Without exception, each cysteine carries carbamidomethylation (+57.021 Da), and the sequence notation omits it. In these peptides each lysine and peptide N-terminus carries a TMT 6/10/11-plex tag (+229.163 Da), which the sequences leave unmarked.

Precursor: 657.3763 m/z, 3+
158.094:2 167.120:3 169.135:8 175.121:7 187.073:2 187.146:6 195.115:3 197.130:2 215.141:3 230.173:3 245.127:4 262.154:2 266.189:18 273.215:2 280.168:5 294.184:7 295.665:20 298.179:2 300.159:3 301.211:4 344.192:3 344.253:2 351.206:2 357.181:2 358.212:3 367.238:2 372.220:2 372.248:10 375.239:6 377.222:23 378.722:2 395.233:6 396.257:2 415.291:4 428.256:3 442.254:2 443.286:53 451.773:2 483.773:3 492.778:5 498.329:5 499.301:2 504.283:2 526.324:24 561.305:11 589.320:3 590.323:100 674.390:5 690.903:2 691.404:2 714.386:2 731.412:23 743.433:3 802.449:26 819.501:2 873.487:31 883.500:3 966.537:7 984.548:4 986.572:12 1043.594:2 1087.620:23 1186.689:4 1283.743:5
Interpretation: AAAM[Oxidation]PPVTIAAGLGELSR - 0.99
PTMs: oxidation on M4 | Molecular formula: C83[13C]4H149N22[15N]O26S | Monoisotopic mass: 1969.0869 Da | Mass error: +10.2 ppm | Matched intensity: 81% | Cleavages seen: 17 of 17 | Protein: Reductive dehalogenase (Dhaf_0713, B8FVZ1) | Residues: 284-301 | Taxon: Desulfitobacterium hafniense | Specificity: one end was not made by the enzyme | Order not fixed by the main ion series: none
Labelled peaks: y1 = 175.121; y2 = 262.154; y3 = 375.239; y4 = 504.283; y5 = 561.305; y6 = 674.390; y7 = 731.412; y8 = 802.449; y9 = 873.487; y10 = 986.572; y11 = 1087.620; y12 = 1186.689; y13 = 1283.743; y14^2 = 690.903; b1 = 301.211; b2 = 372.248; b3 = 443.286; b4 = 590.323; b7 = 883.500; b8 = 984.548; y1-NH3 = 158.094; y2-NH3 = 245.127; y3-NH3 = 358.212; y7-NH3 = 714.386; b4-CH4SO = 526.324; b7-CH4SO = 819.501; b8-H2O = 966.537; a1 = 273.215; a2 = 344.253; a3 = 415.291; internal PP-CO = 167.120; internal PV-CO = 169.135; internal GE = 187.073; internal TI-CO = 187.146; internal PP = 195.115; internal PV = 197.130; internal TI = 215.141; internal PVT-H2O = 280.168; internal PPV = 294.184; internal PVT = 298.179; internal LGE = 300.159; internal GLGE = 357.181; internal PPVT = 395.233; intact tag = 230.173; y14^2 13C = 691.404

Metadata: Species of origin: Desulfitobacterium hafniense DCB-2. Recorded for this sample: strain: DCB-2; material: cells; extract: OFF-Gel peptide fraction; fraction: 07. Proteolysis was carried out with trypsin. Instrument: Orbitrap Fusion Lumos; fragmentation: HCD.